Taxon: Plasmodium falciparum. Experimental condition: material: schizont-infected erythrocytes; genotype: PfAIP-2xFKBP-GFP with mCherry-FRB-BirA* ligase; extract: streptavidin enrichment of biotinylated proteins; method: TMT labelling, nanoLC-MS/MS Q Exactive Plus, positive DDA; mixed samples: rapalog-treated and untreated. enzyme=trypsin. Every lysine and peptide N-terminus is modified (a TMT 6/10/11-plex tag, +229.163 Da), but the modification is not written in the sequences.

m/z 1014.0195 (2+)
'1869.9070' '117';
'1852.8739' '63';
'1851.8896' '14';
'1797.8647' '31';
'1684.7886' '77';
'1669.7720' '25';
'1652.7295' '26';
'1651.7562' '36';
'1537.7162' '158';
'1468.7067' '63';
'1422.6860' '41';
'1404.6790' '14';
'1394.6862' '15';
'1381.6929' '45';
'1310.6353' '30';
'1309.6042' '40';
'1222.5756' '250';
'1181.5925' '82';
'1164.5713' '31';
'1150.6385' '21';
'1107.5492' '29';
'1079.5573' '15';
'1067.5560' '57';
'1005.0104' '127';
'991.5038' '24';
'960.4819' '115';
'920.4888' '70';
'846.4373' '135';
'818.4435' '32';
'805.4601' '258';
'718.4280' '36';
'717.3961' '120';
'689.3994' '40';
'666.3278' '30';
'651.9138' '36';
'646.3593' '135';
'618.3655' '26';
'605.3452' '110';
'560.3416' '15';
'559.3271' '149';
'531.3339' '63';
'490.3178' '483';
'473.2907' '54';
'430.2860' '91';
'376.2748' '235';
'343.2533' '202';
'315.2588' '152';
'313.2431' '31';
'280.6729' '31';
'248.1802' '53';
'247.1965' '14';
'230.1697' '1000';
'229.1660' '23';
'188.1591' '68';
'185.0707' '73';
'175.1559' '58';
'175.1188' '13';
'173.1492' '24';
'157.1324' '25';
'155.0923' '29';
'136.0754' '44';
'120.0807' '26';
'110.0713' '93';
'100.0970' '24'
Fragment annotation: immonium F (120.08) | whole tag (230.17) | a(1) (315.26) | b(1) (343.25) | y(1) (376.27) | b(2) (430.29) | y(2)-NH3 (473.29) | y(2) (490.32) | a(3) (531.33) | b(3) (559.33) | y(3) (605.35) | a(4) (618.37) | b(4) (646.36) | a(5) (689.40) | b(5) (717.40) | y(4) (718.43) | y(5) (805.46) | a(6) (818.44) | b(6) (846.44) | y(6) (920.49) | b(7) (960.48) | precursor-H2O++ (1005.01) | y(7) (1067.56) | a(8) (1079.56) | b(8) (1107.55) | y(8)-NH3 (1164.57) | y(8) (1181.59) | b(9) (1222.58) | b(10) (1309.60) | y(9) (1310.64) | b(11)-H2O (1404.68) | b(11) (1422.69) | y(11) (1468.71) | b(12) (1537.72) | b(13) (1651.76) | y(13) (1684.79)
Candidates:
1) LSESAENFDSLDNK [0.99]
Chemical formula: C81[13C]8H141N19[15N]2O32
Monoisotopic mass: 2026.0261 Da
Matched intensity: 81%
From protein: 26S proteasome regulatory subunit RPN7, putative (PF3D7_1129200, Q8II71)
Position in protein: 92-105